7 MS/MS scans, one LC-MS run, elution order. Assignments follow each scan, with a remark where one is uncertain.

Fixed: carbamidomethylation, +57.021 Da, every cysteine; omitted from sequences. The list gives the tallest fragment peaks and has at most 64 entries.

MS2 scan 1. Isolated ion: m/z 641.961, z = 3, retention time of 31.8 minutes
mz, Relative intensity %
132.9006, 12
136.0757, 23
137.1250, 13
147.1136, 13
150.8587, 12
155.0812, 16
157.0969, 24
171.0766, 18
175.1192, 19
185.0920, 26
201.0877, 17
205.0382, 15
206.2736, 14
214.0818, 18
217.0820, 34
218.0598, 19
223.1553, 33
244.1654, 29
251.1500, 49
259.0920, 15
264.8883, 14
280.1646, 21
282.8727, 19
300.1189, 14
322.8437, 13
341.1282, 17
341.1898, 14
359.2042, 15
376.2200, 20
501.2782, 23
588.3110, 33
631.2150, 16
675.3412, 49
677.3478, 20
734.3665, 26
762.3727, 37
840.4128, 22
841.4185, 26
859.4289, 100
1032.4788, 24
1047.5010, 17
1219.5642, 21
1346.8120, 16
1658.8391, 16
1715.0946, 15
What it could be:
1. GCSTSSSPLSTPSSSAAPSR	good
Chemical formula: C75H126N24O33S
Calculated monoisotopic mass: 1922.8640 Da
Cleavages seen: 9 of 19
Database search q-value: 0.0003
Taxon: Sparus aurata
Order not fixed by the main ion series: G1-C2, S3-L9, S10-T11, P18-S19
Peak annotations: 175.1192 y1 +R; 359.2042 y3 +PS; 501.2782 y5 +AA; 588.3110 y6 +S; 675.3412 y7 +S; 762.3727 y8 +S; 859.4289 y9 +P; 1047.5010 y11 +ST; 218.0598 b2 +GC; 341.1898 y3-H2O; 841.4185 y9-H2O

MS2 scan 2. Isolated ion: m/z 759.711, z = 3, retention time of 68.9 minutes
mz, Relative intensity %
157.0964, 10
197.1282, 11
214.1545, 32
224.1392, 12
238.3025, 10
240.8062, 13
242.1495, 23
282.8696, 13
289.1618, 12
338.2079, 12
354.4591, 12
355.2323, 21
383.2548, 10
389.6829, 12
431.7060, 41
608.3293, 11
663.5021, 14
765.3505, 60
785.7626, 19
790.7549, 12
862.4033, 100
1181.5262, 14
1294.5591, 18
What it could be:
1. QLIVGVNKMDSTEPPYSENR	good
Chemical formula: C97H157N27O34S
Calculated monoisotopic mass: 2276.1107 Da
Cleavages seen: 6 of 19
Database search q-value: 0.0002
Taxon: Sparus aurata
Order not fixed by the main ion series: Q1-L2, V4-M9, D10-E13, P15-E18, N19-R20
Peak annotations: 289.1618 y2 +NR; 765.3505 y6; 862.4033 y7 +P; 431.7060 y7^2+; 1294.5591 y11; 242.1495 b2 +QL; 355.2323 b3 +I; 224.1392 b2-H2O; 338.2079 b3-NH3; 214.1545 a2; 157.0964 internal-VG

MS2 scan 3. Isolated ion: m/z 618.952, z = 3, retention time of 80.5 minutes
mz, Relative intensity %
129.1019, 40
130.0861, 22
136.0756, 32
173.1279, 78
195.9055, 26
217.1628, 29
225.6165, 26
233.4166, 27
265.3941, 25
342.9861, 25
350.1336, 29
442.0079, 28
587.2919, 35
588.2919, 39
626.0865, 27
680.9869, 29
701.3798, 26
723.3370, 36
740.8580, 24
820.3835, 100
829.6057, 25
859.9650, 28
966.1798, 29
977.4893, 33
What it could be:
1. YADLTDDQLPSCESLK	tentative
Peak annotations: 723.3370 y6; 820.3835 y7 +P; 350.1336 b3 +YAD; 129.1019 y1-H2O; 130.0861 y1-NH3; 136.0756 imm(Y)

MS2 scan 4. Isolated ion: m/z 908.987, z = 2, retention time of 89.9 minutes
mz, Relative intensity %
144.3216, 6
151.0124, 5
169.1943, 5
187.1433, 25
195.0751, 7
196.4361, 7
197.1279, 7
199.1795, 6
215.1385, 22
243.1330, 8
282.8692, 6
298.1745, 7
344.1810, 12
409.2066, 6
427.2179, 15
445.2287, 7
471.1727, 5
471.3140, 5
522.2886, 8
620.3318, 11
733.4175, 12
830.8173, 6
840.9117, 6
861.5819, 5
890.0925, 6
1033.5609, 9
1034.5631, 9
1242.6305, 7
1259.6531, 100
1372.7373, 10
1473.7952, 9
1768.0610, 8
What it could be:
1. TLETLPENSVIGTSSLR	good
Chemical formula: C77H133N21O29
Calculated monoisotopic mass: 1815.9578 Da
Cleavages seen: 7 of 16
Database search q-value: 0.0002
Taxon: Sparus aurata
Order not fixed by the main ion series: T1-L2, P6-E7, N8-V10, G12-R17
Peak annotations: 620.3318 y6; 733.4175 y7 +I; 1033.5609 y10 +NSV; 1259.6531 y12 +PE; 1372.7373 y13 +L; 1473.7952 y14 +T; 215.1385 b2 +TL; 344.1810 b3 +E; 445.2287 b4 +T; 1242.6305 y12-NH3; 197.1279 b2-H2O; 427.2179 b4-H2O; 187.1433 a2; 243.1330 internal-LE; 1034.5631 y10 iso1

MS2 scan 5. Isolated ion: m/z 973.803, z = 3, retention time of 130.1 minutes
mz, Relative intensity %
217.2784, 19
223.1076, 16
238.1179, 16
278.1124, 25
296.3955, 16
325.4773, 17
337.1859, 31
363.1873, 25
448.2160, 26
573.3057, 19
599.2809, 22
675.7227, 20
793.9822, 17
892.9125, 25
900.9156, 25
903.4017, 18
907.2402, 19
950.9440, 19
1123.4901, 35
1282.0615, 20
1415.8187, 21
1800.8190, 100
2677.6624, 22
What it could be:
1. IGYNPASVAFVPISGWHGDNMLETSEK	tentative
Peak annotations: 363.1873 y3 +SEK; 1123.4901 y10; 1800.8190 y16; 900.9156 y16^2+; 448.2160 b4; 599.2809 b6-NH3; 278.1124 internal-YN; 573.3057 internal-PASVAF

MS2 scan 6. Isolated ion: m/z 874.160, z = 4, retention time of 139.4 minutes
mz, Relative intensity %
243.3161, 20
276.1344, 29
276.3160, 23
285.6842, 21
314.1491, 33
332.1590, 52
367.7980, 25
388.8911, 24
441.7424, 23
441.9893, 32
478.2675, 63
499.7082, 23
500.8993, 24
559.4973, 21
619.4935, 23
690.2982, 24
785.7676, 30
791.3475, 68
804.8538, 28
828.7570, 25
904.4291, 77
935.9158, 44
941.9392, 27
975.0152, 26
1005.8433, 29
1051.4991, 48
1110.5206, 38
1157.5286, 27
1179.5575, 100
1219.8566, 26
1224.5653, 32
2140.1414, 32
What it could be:
1. FRCPETLFQPSFIGM(+15.99)ESAGIHETAYNSIM(+15.99)K	tentative
Peak annotations: 935.9158 y17^2+; 690.2982 b5; 791.3475 b6 +T; 904.4291 b7 +L; 1051.4991 b8 +F; 1179.5575 b9 +Q; 276.1344 y2-H2O; 314.1491 internal-PSF-H2O; 332.1590 internal-PSF

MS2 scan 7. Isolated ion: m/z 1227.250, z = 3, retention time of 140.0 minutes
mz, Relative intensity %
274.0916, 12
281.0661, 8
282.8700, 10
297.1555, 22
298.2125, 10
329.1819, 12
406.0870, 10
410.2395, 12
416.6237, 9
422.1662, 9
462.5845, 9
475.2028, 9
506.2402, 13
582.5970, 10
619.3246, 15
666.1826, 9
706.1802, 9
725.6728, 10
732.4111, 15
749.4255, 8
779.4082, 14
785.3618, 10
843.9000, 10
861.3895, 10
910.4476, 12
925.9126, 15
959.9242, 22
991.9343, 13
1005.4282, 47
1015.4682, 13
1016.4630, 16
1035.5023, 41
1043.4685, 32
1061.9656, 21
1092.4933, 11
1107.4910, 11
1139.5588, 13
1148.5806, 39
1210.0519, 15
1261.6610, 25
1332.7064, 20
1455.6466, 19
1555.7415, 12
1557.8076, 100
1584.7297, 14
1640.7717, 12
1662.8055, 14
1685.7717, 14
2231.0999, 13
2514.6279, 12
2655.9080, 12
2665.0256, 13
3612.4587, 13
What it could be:
1. AIIDCGFEHPSEVQHECIPQAILGMDILCQAK	good
Chemical formula: C158H251N43O50S4
Calculated monoisotopic mass: 3678.7303 Da
Cleavages seen: 12 of 31
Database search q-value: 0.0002
Taxon: Sparus aurata
Order not fixed by the main ion series: A1-I3, D4-H9, P10-V13, Q14-C17, P19-Q20, G24-D26, C29-K32
Peak annotations: 506.2402 y4; 619.3246 y5 +L; 732.4111 y6 +I; 1035.5023 y9 +GMD; 1148.5806 y10 +L; 1261.6610 y11 +I; 1332.7064 y12 +A; 1557.8076 y14 +PQ; 779.4082 y14^2+; 298.2125 b3 +AII; 1043.4685 b9; 1455.6466 b13; 1005.4282 b17^2+; 1061.9656 b18^2+ +I; 1210.0519 b21^2+ +PQA; 329.1819 y3-NH3; 1015.4682 a9; 297.1555 internal-PQA; 410.2395 internal-IPQA; 1016.4630 a9 iso1

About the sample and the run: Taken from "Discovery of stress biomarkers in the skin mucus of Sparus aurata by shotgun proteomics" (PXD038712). Sample species: Sparus aurata. The sample: material: skin mucus; treatment: hypoxia. Protease for the digest: trypsin. The spectra were recorded on Q Exactive.